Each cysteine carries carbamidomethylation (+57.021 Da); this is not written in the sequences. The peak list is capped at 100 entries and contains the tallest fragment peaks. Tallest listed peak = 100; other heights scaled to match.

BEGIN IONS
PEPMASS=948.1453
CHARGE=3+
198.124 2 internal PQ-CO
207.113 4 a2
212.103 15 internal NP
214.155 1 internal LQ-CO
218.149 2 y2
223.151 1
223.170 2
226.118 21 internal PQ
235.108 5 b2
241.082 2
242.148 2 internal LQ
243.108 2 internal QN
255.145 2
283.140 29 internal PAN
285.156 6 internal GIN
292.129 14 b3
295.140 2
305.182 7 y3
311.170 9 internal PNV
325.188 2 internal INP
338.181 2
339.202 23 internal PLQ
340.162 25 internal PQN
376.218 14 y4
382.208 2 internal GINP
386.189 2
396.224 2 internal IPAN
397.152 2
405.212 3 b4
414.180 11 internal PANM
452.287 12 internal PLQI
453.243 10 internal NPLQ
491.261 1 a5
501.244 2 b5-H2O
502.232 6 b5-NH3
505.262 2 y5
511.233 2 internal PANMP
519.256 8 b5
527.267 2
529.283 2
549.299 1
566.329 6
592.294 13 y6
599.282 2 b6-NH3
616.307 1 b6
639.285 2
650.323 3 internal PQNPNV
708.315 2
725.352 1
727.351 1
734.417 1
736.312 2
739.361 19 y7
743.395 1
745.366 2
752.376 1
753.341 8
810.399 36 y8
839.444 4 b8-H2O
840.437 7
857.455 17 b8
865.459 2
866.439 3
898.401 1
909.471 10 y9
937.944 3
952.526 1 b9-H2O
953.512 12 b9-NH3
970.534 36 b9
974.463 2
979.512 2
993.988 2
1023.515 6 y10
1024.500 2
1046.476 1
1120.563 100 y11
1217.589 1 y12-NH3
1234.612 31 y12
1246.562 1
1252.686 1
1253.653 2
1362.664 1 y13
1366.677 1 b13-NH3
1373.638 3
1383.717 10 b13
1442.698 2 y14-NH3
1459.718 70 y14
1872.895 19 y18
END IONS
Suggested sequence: SFGINPLQIPANMPQNPNVAFSEASAK
How sure: 99%
Calculated monoisotopic mass: 2841.4120 Da
Precursor error: +0.7 ppm
Bonds covered: 20 of 26
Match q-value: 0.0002
Protein: A-type ATP synthase subunit I (atpI, A0A060HN12)
Position in protein: 216-242
Organism: Nitrososphaera viennensis

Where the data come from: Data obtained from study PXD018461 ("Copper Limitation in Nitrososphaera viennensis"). The sample derives from Nitrososphaera viennensis EN76. The proteins were cleaved with trypsin. Data acquired on Q Exactive Plus. Fragment m/z values are singly charged equivalents where a charge could be assigned, and as recorded otherwise.